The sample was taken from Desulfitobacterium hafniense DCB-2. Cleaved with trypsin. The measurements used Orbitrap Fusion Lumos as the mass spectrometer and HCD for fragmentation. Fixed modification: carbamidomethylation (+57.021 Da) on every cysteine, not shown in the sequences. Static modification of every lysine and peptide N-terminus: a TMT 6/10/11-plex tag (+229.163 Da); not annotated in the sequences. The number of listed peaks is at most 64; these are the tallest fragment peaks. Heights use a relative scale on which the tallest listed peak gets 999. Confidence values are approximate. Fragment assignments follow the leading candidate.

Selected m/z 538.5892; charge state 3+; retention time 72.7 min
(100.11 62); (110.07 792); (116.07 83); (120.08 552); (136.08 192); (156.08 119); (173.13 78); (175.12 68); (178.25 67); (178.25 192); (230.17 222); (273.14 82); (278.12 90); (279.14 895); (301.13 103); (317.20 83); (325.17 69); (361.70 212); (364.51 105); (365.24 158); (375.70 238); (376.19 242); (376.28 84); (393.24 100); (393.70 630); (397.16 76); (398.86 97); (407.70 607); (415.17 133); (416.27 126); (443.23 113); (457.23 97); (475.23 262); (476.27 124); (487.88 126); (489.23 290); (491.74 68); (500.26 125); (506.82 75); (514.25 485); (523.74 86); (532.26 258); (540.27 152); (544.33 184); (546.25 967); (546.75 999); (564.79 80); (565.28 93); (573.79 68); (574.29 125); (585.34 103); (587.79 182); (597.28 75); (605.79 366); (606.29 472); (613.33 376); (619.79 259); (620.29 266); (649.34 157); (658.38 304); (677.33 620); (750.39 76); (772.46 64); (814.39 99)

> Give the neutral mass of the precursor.
1612.746 Da, from (m/z − 1.00728) × 3.

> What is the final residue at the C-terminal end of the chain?
That is tyrosine (Y).

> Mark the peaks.
- b6^2+i, 546.75
- b6^2, 546.25
- y2, 279.14
- H immonium, 110.07
- b3, 677.33
- b4^2, 407.70
- F immonium, 120.08
- b3-64, 613.33
- b5^2, 489.23
- b7^2+i, 620.29
- b7^2, 619.79
- y3, 376.19
- whole tag, 230.17
- Y immonium, 136.08
- a1, 365.24
- a3, 649.34
- b2, 540.27
- int(HYN), 415.17
- b2-64, 476.27
- int(HY), 301.13
- b1, 393.24
- b4, 814.39
- int(YN), 278.12
- int(HY-28), 273.14
- b4-64, 750.39

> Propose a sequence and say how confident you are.
YM[+15.9949]HHYNFPPY [confident, 99%]

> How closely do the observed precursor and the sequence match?
Compared with the calculated m/z (538.5851), the error amounts to +7.5 ppm.

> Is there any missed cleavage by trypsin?
Zero missed sites.